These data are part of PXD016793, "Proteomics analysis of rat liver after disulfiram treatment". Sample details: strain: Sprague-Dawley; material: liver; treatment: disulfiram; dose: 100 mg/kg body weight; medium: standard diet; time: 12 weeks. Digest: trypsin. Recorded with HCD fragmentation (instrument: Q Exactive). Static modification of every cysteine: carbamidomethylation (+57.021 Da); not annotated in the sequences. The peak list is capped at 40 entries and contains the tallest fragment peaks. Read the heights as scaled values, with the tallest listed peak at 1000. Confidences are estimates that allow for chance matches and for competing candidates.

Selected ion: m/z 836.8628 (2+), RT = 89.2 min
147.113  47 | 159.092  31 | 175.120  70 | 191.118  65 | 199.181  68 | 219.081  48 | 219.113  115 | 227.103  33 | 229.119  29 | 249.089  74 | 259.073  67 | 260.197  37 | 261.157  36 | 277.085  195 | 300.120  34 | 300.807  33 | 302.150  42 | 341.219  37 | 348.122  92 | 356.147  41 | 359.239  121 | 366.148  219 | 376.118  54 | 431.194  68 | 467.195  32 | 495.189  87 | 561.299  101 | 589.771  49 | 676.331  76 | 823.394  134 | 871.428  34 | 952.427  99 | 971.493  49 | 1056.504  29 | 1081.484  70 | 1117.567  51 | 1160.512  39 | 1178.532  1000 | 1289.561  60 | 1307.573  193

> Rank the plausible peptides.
{"FAM[Oxidation]EPEEFDSDALR": "almost certain"}

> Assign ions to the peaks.
- y1, 175.120
- y3, 359.239
- y5, 561.299
- y6, 676.331
- y7, 823.394
- y8, 952.427
- y9, 1081.484
- y10, 1178.532
- y10++, 589.771
- y11, 1307.573
- b2, 219.113
- b3, 366.148
- b4, 495.189
- y10-H2O, 1160.512
- y11-H2O, 1289.561
- b3-CH4SO, 302.150
- b4-CH4SO, 431.194
- a2, 191.118
- a4, 467.195
- internal AM[Oxidation], 219.081
- internal EP, 227.103
- internal M[Oxidation]E-CO, 249.089
- internal M[Oxidation]E-H2O, 259.073
- internal M[Oxidation]E, 277.085
- internal AM[Oxidation]E, 348.122
- internal EPE, 356.147

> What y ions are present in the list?
y1, y3, y5, y6, y7, y8, y9, y10 and y11.

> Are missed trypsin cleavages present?
Missed sites: 0.

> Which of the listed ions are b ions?
b2, b3 and b4.